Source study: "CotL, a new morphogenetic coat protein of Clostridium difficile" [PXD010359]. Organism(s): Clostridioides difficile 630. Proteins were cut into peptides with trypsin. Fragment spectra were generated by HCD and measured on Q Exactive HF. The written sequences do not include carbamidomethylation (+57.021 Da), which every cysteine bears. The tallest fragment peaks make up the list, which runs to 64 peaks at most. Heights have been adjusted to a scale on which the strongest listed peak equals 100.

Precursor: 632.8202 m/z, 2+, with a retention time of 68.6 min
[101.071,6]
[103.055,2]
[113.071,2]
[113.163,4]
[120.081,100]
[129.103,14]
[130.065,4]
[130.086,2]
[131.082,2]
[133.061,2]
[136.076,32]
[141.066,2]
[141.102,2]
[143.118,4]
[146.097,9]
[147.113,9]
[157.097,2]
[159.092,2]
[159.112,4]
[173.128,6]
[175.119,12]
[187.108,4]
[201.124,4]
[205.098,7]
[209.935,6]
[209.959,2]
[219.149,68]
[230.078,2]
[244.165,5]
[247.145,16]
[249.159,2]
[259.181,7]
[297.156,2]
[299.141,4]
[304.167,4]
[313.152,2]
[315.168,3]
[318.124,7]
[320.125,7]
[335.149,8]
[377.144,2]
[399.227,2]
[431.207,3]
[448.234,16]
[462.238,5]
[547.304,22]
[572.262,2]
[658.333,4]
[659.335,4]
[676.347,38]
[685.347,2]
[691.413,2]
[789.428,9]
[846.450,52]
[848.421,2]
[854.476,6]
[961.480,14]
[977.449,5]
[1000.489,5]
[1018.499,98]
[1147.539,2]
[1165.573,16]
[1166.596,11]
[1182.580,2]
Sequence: VFGN(+0.98)GLEVICR - high, 99%
Calculated monoisotopic mass: 1263.6282 Da; Precursor mass error: -1.8 ppm; Intensity explained: 73%; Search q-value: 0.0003; Protein match: phosphoribosylaminoimidazolesuccinocarboxamide synthase (CD630_04890, Q188T0); Protein's organism: Clostridioides difficile; Measured neutral mass: 1263.626 Da; Stretches of unproven order: none
Ion assignments:
* 120.081 = F immonium
* 175.119 = y1
* 205.098 = int. FG
* 219.149 = a2
* 230.078 = int. GN(+0.98)G
* 247.145 = b2
* 304.167 = b3
* 318.124 = y2-NH3
* 320.125 = int. FGN(+0.98)
* 335.149 = y2
* 377.144 = int. FGN(+0.98)G
* 399.227 = int. GLEV
* 431.207 = y3-NH3
* 448.234 = y3
* 547.304 = y4
* 658.333 = y5-H2O
* 676.347 = y5
* 789.428 = y6
* 846.450 = y7
* 961.480 = y8
* 1000.489 = y9-H2O
* 1018.499 = y9
* 1165.573 = y10